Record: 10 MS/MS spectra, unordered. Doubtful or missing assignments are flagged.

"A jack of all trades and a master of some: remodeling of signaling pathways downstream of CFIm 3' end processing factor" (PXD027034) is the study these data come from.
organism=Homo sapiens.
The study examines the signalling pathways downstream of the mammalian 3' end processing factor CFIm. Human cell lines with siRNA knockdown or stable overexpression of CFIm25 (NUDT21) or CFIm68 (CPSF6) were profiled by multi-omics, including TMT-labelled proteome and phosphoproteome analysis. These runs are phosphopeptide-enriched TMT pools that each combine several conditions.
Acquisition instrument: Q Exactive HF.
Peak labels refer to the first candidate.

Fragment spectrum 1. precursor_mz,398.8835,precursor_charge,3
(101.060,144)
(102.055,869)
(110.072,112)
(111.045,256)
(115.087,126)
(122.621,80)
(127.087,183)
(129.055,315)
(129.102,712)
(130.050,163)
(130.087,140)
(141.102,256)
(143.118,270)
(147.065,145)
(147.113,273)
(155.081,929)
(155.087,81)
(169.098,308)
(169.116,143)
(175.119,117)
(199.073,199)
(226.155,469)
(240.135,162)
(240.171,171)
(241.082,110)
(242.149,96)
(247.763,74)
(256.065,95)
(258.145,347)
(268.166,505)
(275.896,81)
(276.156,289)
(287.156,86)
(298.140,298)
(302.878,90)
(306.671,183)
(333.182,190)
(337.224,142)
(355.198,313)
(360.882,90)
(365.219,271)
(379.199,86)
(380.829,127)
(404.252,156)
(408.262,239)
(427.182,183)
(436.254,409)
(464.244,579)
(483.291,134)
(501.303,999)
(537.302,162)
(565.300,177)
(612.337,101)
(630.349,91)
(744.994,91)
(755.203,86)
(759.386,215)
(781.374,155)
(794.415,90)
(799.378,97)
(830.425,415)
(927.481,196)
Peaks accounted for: none made
Peptide call: no reliable match

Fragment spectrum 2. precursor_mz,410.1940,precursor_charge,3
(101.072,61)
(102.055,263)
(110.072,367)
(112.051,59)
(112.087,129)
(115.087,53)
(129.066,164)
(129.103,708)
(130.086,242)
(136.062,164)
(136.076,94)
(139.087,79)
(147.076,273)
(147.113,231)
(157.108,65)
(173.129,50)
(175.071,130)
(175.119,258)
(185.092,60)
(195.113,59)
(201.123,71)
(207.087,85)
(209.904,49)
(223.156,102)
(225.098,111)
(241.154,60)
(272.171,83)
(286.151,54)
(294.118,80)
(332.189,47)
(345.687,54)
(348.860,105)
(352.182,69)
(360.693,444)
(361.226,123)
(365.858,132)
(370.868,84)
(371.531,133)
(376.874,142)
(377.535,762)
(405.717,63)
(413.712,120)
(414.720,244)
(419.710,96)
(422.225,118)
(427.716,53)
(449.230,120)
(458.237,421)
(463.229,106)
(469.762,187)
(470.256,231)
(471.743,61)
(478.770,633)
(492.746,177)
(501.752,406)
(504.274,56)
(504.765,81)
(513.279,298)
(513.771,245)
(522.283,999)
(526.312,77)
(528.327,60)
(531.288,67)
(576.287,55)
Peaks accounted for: none made
Peptide call: unknown

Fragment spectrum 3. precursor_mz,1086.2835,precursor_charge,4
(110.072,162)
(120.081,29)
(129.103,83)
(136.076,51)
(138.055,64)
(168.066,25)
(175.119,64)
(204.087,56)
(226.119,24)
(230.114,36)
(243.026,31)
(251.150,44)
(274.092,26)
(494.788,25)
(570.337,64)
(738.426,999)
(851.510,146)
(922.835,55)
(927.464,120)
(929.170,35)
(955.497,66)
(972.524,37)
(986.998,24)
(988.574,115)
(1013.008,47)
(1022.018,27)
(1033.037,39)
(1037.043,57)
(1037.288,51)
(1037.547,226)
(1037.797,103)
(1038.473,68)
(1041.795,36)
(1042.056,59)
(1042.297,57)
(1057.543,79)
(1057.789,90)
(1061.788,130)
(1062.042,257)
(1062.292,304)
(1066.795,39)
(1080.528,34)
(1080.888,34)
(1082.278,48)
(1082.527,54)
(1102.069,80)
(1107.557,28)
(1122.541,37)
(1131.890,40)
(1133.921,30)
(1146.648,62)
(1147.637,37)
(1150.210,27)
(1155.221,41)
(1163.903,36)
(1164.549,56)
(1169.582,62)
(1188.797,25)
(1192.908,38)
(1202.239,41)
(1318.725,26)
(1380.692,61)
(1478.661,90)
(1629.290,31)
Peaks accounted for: none made
Peptide call: no confident match

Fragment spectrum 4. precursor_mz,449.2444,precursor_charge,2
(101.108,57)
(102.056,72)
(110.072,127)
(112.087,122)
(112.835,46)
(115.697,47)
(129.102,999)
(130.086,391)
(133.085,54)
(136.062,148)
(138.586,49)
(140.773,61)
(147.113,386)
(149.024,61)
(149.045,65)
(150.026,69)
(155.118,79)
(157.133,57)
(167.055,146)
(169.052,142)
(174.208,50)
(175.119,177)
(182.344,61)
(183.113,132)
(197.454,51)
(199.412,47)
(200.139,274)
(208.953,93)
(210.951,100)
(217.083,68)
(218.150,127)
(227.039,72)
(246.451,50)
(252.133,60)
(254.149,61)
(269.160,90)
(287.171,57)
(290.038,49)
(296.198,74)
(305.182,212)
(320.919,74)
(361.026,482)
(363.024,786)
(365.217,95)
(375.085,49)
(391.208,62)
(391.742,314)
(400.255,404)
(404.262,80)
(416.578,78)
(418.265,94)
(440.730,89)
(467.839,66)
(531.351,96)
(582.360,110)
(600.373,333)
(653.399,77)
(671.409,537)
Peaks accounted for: 101.108: a1, 129.102: y1-H2O, 130.086: y1-NH3, 147.113: y1, 183.113: b2-NH3, 200.139: b2, 218.150: y2, 269.160: b3-H3PO4, 287.171: y3-H2O, 305.182: y3, 400.255: precursor-H3PO4++, 418.265: y4, 440.730: precursor-NH3++, 531.351: y5, 582.360: b6-H3PO4, 600.373: y6-H3PO4, 653.399: b7-H3PO4, 671.409: y7-H3PO4
Peptide call: KAS(ph)LLSAK, very strong
Bonds covered: 6 of 7
Order not fixed by the main ion series: K1-A2

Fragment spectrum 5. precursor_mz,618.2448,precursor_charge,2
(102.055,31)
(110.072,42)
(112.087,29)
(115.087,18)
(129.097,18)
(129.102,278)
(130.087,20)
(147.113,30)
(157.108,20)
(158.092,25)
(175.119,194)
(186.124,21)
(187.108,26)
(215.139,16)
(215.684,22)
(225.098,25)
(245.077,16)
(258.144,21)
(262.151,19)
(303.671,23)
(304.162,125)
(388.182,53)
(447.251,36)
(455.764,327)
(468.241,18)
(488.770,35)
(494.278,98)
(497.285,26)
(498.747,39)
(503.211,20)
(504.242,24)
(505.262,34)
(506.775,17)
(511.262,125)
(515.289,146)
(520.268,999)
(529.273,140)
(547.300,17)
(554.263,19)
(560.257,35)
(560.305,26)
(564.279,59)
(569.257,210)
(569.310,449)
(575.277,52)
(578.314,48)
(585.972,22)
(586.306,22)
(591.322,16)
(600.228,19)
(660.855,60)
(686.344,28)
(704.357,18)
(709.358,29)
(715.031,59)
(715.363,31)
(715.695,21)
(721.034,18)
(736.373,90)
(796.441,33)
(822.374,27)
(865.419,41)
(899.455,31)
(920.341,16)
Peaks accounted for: none made
Peptide call: unknown

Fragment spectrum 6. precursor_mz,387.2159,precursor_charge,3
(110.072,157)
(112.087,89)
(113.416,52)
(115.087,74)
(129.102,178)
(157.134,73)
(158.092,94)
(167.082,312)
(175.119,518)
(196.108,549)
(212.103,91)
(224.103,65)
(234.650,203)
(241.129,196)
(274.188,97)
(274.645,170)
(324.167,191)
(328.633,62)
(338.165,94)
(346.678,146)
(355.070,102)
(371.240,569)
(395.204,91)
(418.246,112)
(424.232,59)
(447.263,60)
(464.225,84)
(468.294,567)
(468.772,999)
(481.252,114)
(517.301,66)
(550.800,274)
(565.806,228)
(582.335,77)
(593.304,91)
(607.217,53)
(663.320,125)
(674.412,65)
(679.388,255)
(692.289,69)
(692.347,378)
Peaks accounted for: none made
Peptide call: no confident match

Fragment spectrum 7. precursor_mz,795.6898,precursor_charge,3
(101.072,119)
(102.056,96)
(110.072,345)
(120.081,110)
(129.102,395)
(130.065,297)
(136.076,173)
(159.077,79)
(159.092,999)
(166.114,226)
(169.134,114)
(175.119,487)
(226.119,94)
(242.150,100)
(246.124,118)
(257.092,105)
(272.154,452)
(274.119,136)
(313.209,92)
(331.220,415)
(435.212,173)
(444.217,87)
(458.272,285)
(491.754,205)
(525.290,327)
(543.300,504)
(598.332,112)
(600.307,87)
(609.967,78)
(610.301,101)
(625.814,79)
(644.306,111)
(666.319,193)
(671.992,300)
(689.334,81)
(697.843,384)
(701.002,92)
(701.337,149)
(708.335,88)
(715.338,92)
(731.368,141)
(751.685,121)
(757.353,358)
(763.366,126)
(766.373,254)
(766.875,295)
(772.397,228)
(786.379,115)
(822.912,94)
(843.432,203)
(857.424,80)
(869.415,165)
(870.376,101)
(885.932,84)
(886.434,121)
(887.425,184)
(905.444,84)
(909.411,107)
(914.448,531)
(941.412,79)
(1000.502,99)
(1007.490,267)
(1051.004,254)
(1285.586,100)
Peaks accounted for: 110.072: H immonium, 159.077: internal SA, 159.092: W immonium, 166.114: y2++, 175.119: y1, 246.124: a2, 272.154: y4++, 274.119: b2, 313.209: y2-H2O, 331.220: y2, 525.290: y4-H2O, 543.300: y4, 625.814: y11++, 689.334: y13-NH3++, 697.843: y13++, 766.373: y14++, 766.875: y14++ isotope, 822.912: y15++, 857.424: y16-H3PO4++, 885.932: y17-H3PO4++, 886.434: y17-H3PO4++ isotope, 914.448: y18-H3PO4++, 1007.490: y19-H3PO4++, 1051.004: y20-H3PO4++
Peptide call: WSWGGS(ph)LHGSPSIHSADPDRR, very strong
Bonds covered: 8 of 20
Order not fixed by the main ion series: W1-S2, W3-S6, G9-S10, P11-D17, P18-D19

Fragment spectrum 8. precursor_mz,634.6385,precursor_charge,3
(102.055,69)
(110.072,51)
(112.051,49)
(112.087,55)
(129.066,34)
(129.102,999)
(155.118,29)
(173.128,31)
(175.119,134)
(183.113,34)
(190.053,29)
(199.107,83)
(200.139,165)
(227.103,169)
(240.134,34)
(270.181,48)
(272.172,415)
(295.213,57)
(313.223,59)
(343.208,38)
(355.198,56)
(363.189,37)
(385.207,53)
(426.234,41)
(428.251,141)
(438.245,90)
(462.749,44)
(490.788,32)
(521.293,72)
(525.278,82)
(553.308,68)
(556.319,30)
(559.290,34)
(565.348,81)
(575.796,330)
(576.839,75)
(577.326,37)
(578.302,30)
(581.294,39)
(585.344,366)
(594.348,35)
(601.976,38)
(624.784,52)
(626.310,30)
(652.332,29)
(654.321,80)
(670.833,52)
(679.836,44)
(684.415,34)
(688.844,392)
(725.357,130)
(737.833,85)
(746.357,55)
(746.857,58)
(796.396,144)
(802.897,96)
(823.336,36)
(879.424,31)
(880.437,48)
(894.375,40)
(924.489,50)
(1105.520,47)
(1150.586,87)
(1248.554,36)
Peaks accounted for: 102.055: E immonium, 112.087: R-NH3 immonium, 175.119: y1, 183.113: b2-NH3, 199.107: internal PE-CO, 200.139: b2, 227.103: internal PE, 272.172: y2, 295.213: b3-H2O, 313.223: b3, 355.198: internal PEK, 426.234: internal PEKA, 428.251: b4, 438.245: y4-H3PO4, 462.749: y9-H3PO4++, 525.278: y5-H3PO4, 581.294: internal PEPEK, 601.976: precursor-H3PO4+++, 624.784: y11++, 626.310: internal PEKAAE, 652.332: internal PEPEKA, 688.844: y13-H3PO4++, 725.357: y7-H3PO4, 737.833: y13++, 746.357: y14-H3PO4++, 746.857: y14-H3PO4++ isotope, 796.396: y8-H3PO4, 802.897: y15-H3PO4++, 823.336: y7, 880.437: b8, 894.375: y8, 924.489: y9-H3PO4, 1248.554: y11
Peptide call: AKLDPEPEKAAESPS(ph)PR, moderate; alternatively AKLDPEPEKAAES(ph)PSPR, very weak
Positional isomers that this scan does not fully resolve.

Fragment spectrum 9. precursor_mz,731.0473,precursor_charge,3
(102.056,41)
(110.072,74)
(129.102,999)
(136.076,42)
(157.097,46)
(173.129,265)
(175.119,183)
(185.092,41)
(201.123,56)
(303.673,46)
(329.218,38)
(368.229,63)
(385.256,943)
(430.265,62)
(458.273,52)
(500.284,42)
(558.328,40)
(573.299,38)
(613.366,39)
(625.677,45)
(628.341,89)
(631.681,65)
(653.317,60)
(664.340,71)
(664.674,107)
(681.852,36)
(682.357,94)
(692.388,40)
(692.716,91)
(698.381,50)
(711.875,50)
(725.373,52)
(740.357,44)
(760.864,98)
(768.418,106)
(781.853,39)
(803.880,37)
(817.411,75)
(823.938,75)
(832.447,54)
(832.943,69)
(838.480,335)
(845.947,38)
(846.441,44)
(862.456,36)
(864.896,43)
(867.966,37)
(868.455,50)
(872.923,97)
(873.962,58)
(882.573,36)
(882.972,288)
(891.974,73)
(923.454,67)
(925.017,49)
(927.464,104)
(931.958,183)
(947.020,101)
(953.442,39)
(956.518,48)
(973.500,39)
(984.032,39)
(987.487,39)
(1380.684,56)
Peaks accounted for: 173.129: a2, 175.119: y1, 201.123: b2, 329.218: b3, 368.229: y3-NH3, 385.256: y3, 430.265: b4, 500.284: y4, 558.328: b5, 613.366: y5, 628.341: b12-H3PO4++, 653.317: y11++, 664.340: y17+++, 664.674: y17+++ isotope, 698.381: precursor-H3PO4+++, 711.875: y13-H3PO4++, 725.373: precursor-NH3+++, 760.864: y13++, 768.418: y14-H3PO4++, 817.411: y14++, 832.447: y15-H3PO4++, 832.943: y15-H3PO4++ isotope, 838.480: y7, 872.923: y15-NH3++, 882.972: y16-H3PO4++, 923.454: y16-NH3++, 931.958: y16++, 947.020: y17-H3PO4++
Peptide call: SLKTQLSQGRSS(ph)PQLDPLR, moderate; alternatively SLKTQLSQGRS(ph)SPQLDPLR, very weak
Positional isomers that this scan does not fully resolve.

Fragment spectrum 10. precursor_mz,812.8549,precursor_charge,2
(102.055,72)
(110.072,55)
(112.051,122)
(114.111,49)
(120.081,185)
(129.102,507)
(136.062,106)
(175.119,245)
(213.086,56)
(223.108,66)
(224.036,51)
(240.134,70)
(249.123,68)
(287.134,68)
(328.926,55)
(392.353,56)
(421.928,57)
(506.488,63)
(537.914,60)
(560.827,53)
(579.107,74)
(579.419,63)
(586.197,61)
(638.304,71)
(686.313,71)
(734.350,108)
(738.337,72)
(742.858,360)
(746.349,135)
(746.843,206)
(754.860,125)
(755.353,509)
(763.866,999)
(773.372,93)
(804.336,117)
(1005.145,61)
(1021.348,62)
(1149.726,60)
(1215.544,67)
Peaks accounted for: none made
Peptide call: no reliable match